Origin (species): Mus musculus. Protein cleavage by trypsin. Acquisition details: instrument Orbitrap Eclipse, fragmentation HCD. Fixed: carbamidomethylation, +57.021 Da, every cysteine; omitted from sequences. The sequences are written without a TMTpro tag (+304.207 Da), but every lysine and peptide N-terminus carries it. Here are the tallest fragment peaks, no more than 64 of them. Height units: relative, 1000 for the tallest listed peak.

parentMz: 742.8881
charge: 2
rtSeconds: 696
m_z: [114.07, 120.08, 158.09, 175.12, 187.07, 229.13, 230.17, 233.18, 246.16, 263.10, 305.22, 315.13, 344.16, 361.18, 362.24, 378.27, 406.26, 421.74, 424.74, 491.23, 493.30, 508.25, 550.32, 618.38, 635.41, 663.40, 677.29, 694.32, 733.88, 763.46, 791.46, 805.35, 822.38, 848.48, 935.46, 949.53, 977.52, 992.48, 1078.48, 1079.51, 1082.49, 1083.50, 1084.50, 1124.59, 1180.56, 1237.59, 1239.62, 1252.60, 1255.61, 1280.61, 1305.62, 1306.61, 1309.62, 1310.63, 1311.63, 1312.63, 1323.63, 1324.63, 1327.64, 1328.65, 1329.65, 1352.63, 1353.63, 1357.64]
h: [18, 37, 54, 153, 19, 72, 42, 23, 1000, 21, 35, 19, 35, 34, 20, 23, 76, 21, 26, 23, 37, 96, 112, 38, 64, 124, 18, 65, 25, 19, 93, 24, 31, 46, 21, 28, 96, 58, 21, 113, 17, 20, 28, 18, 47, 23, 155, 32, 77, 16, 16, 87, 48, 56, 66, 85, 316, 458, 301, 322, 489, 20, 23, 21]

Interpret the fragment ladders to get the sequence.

Precursor (2+) at m/z 742.8881: neutral mass 1483.762 Da.

y ladder from the C-terminus, baseline water + proton = 19.018:
y1 175.12: +156.10 = R
y2 246.16: +71.04 = A
y3 361.18: +115.02 = D
y4 508.25: +147.07 = F
y? 694.32: +186.07 = perhaps W, or A + D, or E + G (order unknown)
y? 822.38: +128.06 = Q
y? 935.46: +113.08 = L/I
y? 992.48: +57.02 = G
y? 1079.51: +87.03 = S
Gap from the last y ion to MH+: 405.26 = T with the terminal +304.21

With a proton (1.007) as the starting point, the b ladder from the N-terminus reads:
b1 406.26: +405.25 = T with the terminal +304.21
b2 493.30: +87.04 = S
b3 550.32: +57.02 = G
b4 663.40: +113.08 = L/I
b5 791.46: +128.06 = Q
b6 848.48: +57.02 = G
b7 977.52: +129.04 = E
b8 1124.59: +147.07 = F
b9 1239.62: +115.03 = D
Step from the last b ion to MH+ less water: 227.14 = perhaps A + R, or L/I + N, or Q + V (order unknown)

Sequence matched: TSGLQGEFDAR (theoretical mass 1483.759 Da). Caveat: nothing in these steps tells L from I.

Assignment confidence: 99%
Identified fragments:
m/z 175.12: y1+
m/z 246.16: y2+
m/z 361.18: y3+
m/z 508.25: y4+
m/z 694.32: y6+
m/z 822.38: y7+
m/z 935.46: y8+
m/z 992.48: y9+
m/z 1079.51: y10+
m/z 406.26: b1+
m/z 493.30: b2+
m/z 550.32: b3+
m/z 663.40: b4+
m/z 791.46: b5+
m/z 848.48: b6+
m/z 977.52: b7+
m/z 1124.59: b8+
m/z 1239.62: b9+
m/z 158.09: y1-NH3+
m/z 229.13: y2-NH3+
m/z 344.16: y3-NH3+
m/z 491.23: y4-NH3+
m/z 677.29: y6-NH3+
m/z 805.35: y7-NH3+
m/z 378.27: a1+
m/z 635.41: a4+
m/z 763.46: a5+
m/z 949.53: a7+
m/z 733.88: parent-H2O++
m/z 187.07: int. GE
m/z 263.10: int. FD
m/z 315.13: int. QGE
m/z 120.08: imm(F)
m/z 305.22: tag ion